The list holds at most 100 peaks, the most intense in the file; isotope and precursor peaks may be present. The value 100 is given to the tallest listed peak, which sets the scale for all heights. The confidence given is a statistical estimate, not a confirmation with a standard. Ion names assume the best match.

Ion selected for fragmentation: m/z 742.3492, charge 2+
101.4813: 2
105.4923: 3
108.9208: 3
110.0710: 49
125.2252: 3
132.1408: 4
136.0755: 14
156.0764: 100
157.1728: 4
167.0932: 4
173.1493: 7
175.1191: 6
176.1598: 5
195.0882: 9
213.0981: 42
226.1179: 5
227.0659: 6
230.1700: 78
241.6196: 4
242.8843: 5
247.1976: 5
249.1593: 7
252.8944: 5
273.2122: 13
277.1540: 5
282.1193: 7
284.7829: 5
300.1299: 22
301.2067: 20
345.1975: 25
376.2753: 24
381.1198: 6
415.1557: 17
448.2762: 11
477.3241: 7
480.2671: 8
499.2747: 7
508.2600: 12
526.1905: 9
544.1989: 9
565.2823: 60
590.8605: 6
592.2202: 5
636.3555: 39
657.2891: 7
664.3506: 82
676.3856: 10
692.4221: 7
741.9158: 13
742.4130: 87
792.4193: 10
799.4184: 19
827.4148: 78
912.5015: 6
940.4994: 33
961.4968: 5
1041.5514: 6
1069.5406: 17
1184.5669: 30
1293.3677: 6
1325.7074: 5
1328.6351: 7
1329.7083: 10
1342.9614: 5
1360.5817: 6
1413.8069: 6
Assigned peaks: [(156.0764, "y1"), (213.0981, "y2"), (300.1299, "y3"), (415.1557, "y4"), (544.1989, "y5"), (657.2891, "y6"), (345.1975, "b1"), (508.2600, "b2"), (565.2823, "b3"), (664.3506, "b4"), (827.4148, "b5"), (940.4994, "b6"), (1069.5406, "b7"), (1184.5669, "b8"), (195.0882, "y2-H2O"), (282.1193, "y3-H2O"), (526.1905, "y5-H2O"), (480.2671, "a2"), (636.3555, "a4"), (799.4184, "a5"), (912.5015, "a6"), (1041.5514, "a7"), (249.1593, "internal YL-CO"), (277.1540, "internal YL"), (110.0710, "Imm-H"), (136.0755, "Imm-Y"), (230.1700, "cleaved tag")]
Ranked matches:
  [TMT6plex]-DYGVYLEDSGH, 99%
Mods: a TMT 6/10/11-plex tag on the N-terminus | Share of listed intensity explained: 69% | Cleavages seen: 10 of 10 | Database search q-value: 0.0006 | Source protein: thioredoxin-dependent peroxiredoxin (PRDX4, A0A8C0TRA3) | Protein positions: 188-198 | Protein's organism: Canis lupus | Precursor neutral mass: 1482.684 Da

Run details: The sample is from Canis lupus familiaris. Sample conditions: strain: MDCK-II. Digest: trypsin. Spectrometer: Orbitrap Fusion Lumos.